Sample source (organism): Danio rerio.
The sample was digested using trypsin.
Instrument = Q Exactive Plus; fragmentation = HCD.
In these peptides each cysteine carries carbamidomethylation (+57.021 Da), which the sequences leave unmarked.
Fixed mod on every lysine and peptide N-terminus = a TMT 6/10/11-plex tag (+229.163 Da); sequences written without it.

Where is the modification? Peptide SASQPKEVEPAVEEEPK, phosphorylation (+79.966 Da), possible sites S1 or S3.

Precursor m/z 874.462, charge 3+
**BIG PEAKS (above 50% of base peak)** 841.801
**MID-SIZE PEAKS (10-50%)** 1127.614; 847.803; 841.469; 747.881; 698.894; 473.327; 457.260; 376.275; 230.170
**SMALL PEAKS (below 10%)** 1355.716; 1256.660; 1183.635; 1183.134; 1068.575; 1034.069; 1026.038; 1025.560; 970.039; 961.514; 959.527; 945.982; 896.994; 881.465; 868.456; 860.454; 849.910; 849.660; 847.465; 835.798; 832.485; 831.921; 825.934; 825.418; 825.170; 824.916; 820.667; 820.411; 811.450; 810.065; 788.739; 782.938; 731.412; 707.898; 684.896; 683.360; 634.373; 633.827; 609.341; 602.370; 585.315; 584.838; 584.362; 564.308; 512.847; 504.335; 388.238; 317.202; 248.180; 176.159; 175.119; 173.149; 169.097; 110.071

Supporting ion data: b1 at 317.202 and b2 at 388.238. Fit: S3, not S1. Result: site S3, SAS(ph)QPKEVEPAVEEEPK.

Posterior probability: 99%
Annotation: 169.097 [internal PA], 230.170 [tag ion], 317.202 [b1], 376.275 [y1], 388.238 [b2], 457.260 [b3-H3PO4], 473.327 [y2], 564.308 [y8^2+], 584.362 [y3-H2O], 584.838 [b7-H3PO4^2+], 585.315 [b4-H3PO4], 602.370 [y3], 633.827 [b7^2+], 634.373 [b8-H3PO4^2+], 683.360 [b8^2+], 698.894 [b9-H3PO4^2+], 731.412 [y4], 747.881 [b9^2+], 782.938 [b11-H3PO4^2+], 831.921 [b11^2+], 841.801 [precursor-H3PO4^3+], 860.454 [y5], 868.456 [precursor-H2O^3+], 881.465 [b12^2+], 896.994 [b13-H3PO4^2+], 945.982 [b13^2+], 959.527 [y6], 961.514 [b14-H3PO4^2+], 970.039 [y13^2+], 1025.560 [y14-NH3^2+], 1026.038 [b15-H3PO4^2+], 1034.069 [y14^2+], 1068.575 [y15-H3PO4^2+], 1127.614 [y8], 1256.660 [y9], 1355.716 [y10]